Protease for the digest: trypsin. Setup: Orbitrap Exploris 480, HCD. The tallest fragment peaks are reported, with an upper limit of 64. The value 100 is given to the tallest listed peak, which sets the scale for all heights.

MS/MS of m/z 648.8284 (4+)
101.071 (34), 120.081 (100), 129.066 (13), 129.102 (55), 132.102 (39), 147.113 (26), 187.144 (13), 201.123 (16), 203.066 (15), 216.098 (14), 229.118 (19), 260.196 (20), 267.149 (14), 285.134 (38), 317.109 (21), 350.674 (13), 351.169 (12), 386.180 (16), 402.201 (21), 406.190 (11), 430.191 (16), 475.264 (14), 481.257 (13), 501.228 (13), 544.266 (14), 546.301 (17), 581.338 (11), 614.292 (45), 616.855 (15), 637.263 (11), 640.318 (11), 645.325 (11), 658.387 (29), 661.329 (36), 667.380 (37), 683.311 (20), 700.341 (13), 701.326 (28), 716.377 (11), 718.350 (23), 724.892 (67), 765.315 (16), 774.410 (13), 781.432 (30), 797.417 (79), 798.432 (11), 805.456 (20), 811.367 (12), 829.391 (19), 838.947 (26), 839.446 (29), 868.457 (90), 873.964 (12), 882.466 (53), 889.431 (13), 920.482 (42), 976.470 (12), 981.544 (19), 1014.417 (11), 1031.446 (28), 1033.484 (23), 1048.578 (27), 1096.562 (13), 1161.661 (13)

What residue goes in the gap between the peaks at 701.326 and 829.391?
Gap of 128.065 observed, consistent with residue mass 128.059 for glutamine (Q).

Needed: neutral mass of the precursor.
That works out to 2591.284 Da: (m/z − 1.00728) × 4.

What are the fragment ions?
101.071 is immonium Q, 120.081 is immonium F, 129.102 is y1-H2O, 147.113 is y1, 201.123 is internal ID-CO, 203.066 is internal DS, 216.098 is internal SQ, 229.118 is internal ID, 260.196 is y2, 285.134 is b2, 351.169 is b6²⁺, 386.180 is b3, 406.190 is b7-H2O²⁺, 481.257 is b4-H2O, 581.338 is y11²⁺, 614.292 is b5, 616.855 is y12²⁺, 658.387 is y7, 667.380 is y13²⁺, 683.311 is b6-H2O, 701.326 is b6, 716.377 is y14-NH3²⁺, 724.892 is y14²⁺, 781.432 is y15²⁺, 805.456 is y8, 811.367 is b7-H2O, 829.391 is b7, 838.947 is y16²⁺, 839.446 is y16²⁺ iso1, 882.466 is y17²⁺, 920.482 is y9, 1014.417 is b9-NH3, 1031.446 is b9, 1048.578 is y10, 1161.661 is y11

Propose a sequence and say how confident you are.
#1 FHTIDSQSDLDTALKDFGGQGVLK (very high)
Likely also present: GGSDLAFGEFGLK, charge 2, m/z 649.32; its peaks: 317.109 is b4, 430.191 is b5, 501.228 is b6, 797.417 is y7, 868.457 is y8, 981.544 is y9, 1096.562 is y10